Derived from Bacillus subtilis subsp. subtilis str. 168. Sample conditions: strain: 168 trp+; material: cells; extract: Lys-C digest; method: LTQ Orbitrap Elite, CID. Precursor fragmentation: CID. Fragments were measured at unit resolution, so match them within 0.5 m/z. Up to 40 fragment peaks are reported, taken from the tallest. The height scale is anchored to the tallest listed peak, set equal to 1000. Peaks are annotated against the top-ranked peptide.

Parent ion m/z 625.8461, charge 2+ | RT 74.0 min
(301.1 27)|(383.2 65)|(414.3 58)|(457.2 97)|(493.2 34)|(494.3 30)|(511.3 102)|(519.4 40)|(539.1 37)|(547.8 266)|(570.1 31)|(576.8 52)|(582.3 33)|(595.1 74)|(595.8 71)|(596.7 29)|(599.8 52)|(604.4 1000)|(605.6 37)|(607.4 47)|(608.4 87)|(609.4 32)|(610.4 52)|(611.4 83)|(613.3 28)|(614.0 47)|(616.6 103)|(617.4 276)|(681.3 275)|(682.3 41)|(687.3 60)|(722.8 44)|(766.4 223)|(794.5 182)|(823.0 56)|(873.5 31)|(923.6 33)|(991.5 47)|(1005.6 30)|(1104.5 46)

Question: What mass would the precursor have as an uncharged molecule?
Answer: By the relation M = (m/z − 1.00728) × 2, M is 1249.678 Da.

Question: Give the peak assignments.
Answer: 383.2 (y(3)) | 511.3 (y(4)) | 681.3 (y(6)) | 794.5 (y(7)) | 923.6 (y(8)) | 519.4 (y(9)^2) | 547.8 (y(10)^2) | 457.2 (b(4)) | 1005.6 (b(9)) | 1104.5 (b(10)) | 493.2 (y(4)-18) | 607.4 (y(5)-17) | 610.4 (b(6)-17) | 616.6 (parent-18^2) | 682.3 (y(6) isotope)

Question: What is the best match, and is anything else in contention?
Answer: (carb)-LGNELGIQHVK (0.85)

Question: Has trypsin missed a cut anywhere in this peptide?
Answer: Zero.